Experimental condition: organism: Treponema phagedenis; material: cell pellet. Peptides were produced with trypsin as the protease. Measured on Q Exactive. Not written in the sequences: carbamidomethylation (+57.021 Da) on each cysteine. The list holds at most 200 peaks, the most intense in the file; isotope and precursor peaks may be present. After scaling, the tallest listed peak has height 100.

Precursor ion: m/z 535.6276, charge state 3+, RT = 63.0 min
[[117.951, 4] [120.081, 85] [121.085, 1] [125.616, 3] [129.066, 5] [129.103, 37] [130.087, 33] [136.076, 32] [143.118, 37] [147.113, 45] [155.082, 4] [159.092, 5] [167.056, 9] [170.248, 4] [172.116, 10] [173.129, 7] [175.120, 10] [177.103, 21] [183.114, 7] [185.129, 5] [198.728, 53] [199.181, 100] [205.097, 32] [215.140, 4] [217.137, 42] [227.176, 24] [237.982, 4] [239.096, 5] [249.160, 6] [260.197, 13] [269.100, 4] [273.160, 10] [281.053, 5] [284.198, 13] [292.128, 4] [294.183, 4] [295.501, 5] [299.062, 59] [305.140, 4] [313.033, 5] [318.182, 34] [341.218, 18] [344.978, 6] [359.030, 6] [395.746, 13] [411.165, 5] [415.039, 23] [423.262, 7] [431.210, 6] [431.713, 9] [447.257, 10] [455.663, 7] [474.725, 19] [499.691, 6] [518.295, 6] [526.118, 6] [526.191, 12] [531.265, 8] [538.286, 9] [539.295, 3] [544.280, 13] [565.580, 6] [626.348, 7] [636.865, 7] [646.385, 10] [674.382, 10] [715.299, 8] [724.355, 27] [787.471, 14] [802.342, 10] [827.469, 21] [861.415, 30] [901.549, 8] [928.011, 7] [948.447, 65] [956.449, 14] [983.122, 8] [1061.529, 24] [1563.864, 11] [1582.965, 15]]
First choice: LIGFLLSHGEDYLK
Estimated confidence: firm, 99%
PTMs: none
Monoisotopic mass: 1603.8610 Da
Protein match: ABC transporter, solute-binding protein (FUT82_04000, A0A0B7GWG8)
Observed mass: 1603.861 Da
Peak annotations:
ion	m/z
Imm-F	120.081
Imm-F M+1	121.085
y1-H2O	129.103
y1-NH3	130.087
Imm-Y	136.076
y1	147.113
GF-CO internal	177.103
a2	199.181
GF internal	205.097
b2	227.176
y2	260.197
b3	284.198
IGF internal	318.182
SHGE internal	411.165
y3	423.262
y7++	431.210
y8++	474.725
y9++	531.265
y4	538.286
y6	724.355
y7	861.415
y8	948.447
y9	1061.529